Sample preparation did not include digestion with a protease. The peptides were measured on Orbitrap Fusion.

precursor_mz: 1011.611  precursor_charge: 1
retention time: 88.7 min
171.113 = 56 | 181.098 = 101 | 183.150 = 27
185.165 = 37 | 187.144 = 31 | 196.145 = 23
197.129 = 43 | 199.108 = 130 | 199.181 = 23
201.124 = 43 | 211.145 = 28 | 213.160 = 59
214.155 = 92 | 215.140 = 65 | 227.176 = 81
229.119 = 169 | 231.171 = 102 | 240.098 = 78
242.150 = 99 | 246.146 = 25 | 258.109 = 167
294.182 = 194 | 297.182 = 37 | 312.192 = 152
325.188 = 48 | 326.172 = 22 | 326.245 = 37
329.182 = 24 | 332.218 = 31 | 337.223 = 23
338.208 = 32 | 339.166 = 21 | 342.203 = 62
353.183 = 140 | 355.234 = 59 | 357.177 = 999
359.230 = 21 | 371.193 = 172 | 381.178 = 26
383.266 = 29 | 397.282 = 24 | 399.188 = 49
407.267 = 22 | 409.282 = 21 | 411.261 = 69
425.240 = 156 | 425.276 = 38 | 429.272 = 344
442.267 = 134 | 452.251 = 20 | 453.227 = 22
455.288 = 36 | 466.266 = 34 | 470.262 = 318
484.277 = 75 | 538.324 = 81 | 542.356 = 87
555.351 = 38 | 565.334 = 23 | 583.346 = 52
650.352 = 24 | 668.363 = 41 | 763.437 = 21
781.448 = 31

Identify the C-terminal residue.
V (valine).

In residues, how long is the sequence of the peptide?
Number of residues: 9.

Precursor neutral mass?
Computed: 1010.604 Da. Method: (m/z − 1.00728) × 1.

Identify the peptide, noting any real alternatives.
VEQILPTLV
Reliability: near certain, 99%

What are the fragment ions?
int PT-CO at 171.11, int PT-H2O at 181.10, int LP-CO at 183.15, int TL-CO at 187.14, int TL-H2O at 197.13, int PT at 199.11, int IL-CO at 199.18, a2 at 201.12, int LP at 211.15, y2-H2O at 213.16, int QI-CO at 214.16, int TL at 215.14, int IL at 227.18, b2 at 229.12, y2 at 231.17, int EQ-H2O at 240.10, int QI at 242.15, int EQ at 258.11, int LPT-H2O at 294.18, int LPT at 312.19, a3 at 329.18, y3 at 332.22, int EQI-H2O at 353.18, int QIL at 355.23, b3 at 357.18, int EQI at 371.19, y4-H2O at 411.26, int ILPT at 425.28, y4 at 429.27, a4 at 442.27, b4-H2O at 452.25, b4 at 470.26, int EQIL at 484.28, y5 at 542.36, a5 at 555.35, b5-H2O at 565.33, b5 at 583.35, b7-H2O at 763.44, b7 at 781.45